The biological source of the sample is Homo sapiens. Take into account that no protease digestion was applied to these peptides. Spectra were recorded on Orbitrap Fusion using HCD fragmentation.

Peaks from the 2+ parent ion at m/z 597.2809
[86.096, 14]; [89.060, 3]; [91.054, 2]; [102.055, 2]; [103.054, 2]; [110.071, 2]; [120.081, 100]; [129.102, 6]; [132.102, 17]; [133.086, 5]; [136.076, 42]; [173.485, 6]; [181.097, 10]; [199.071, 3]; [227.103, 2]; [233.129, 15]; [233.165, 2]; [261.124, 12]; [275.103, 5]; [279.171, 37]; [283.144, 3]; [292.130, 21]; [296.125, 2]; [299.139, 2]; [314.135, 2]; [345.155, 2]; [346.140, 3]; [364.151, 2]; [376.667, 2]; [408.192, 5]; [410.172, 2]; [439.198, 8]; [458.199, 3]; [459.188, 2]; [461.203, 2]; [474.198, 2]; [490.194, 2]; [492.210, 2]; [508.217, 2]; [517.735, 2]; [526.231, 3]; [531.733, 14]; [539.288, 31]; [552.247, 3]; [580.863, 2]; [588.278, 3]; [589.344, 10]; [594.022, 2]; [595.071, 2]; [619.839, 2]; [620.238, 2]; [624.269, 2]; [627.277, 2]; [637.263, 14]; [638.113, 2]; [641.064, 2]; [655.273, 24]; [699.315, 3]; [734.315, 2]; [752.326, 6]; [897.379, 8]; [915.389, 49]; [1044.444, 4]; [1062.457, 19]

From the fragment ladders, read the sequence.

The neutral mass of the precursor (m/z 597.2809, 2+) is 1192.547 Da.

The y series is read from the C-terminus and starts from water plus a proton (19.018):
y1 132.102: +113.084 = L/I
y2 279.171: +147.069 = F
y4 539.288: +260.117 = tentatively L/I + M(+15.99), or P + Y, order unknown
Taking the last y ion from MH+ leaves 654.27 = residues left unassigned

b series | from N-terminus | start H+ (1.007):
b2 292.130: +291.123 = tentatively Q + Y, order unknown
b3 439.198: +147.068 = F
b4 526.231: +87.033 = S
b5 655.273: +129.042 = E
b6 752.326: +97.053 = P
b7 915.389: +163.063 = Y
b8 1062.457: +147.068 = F
Whole peptide (MH+, less water) minus the last b ion: 113.09 = L/I

Sequence with mass gaps: <291.123>FSEPYFL. Leu and Ile weigh the same, so both are written L.

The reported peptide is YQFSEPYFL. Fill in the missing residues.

291.123: YQ, 291.122 by calculation
Peptide mass: 1192.544 Da (calculated).

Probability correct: 99%
Interpreted peaks: {"y1": 132.102, "y2": 279.171, "y4": 539.288, "b2": 292.130, "b3": 439.198, "b4": 526.231, "b5": 655.273, "b6": 752.326, "b7": 915.389, "b8": 1062.457, "b2-NH3": 275.103, "b4-H2O": 508.217, "b5-H2O": 637.263, "b6-H2O": 734.315, "b7-H2O": 897.379, "b8-H2O": 1044.444, "a5": 627.277, "prec-H2O^2+": 588.278, "int. EP": 227.103, "int. PY-CO": 233.129, "int. PY": 261.124, "int. SEP-H2O": 296.125, "int. SEP": 314.135, "int. FSE-H2O": 346.140, "int. FSE": 364.151, "int. PYF": 408.192, "int. FSEP": 461.203, "int. QFSE": 492.210, "Imm-L/I": 86.096, "Imm-E": 102.055, "Imm-F": 120.081, "Imm-Y": 136.076}